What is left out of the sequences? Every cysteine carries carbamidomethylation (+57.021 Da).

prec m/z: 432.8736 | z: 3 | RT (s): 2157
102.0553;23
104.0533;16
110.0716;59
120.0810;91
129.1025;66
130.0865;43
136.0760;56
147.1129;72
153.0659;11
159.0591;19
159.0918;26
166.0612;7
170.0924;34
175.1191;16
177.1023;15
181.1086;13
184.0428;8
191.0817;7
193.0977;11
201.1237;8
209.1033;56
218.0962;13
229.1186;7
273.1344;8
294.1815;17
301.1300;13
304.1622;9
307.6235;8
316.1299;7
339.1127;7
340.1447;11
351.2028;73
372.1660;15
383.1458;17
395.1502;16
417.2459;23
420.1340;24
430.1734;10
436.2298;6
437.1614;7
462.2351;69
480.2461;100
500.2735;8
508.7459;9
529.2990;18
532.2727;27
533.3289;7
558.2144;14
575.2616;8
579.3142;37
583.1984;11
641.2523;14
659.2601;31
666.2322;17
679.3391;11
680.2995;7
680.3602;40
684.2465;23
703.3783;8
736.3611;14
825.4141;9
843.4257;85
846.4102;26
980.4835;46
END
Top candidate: NMAHYTVEGFK (99%)
Modifications: none; Bonds covered: 8 of 10; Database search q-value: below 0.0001; Neutral mass: 1295.599 Da; Residues whose order the peaks leave open: N1-A3
Peaks accounted for:
102.06 → imm. E
104.05 → imm. M
110.07 → imm. H
120.08 → imm. F
129.10 → y1-H2O
130.09 → y1-NH3
136.08 → imm. Y
147.11 → y1
181.11 → internal AH-CO
201.12 → internal TV
209.10 → internal AH
218.10 → a2
229.12 → internal VE
273.13 → internal HY-CO
294.18 → y2
301.13 → internal HY
340.14 → internal MAH
351.20 → y3
372.17 → internal AHY
437.16 → b4-NH3
462.24 → y4-H2O
480.25 → y4
579.31 → y5
680.36 → y6
825.41 → y7-H2O
843.43 → y7
980.48 → y8
Likely interfering peptide: QGFDIER/2 at m/z 432.71, with y1 175.12, y2 304.16, y3 417.25, y4 532.27, y5 679.34, y6 736.36

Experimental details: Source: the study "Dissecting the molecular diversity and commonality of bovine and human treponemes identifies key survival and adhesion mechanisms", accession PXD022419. Recorded for this sample: organism: Treponema phagedenis; material: cell pellet. Proteolysis: trypsin. Acquisition was done on Q Exactive.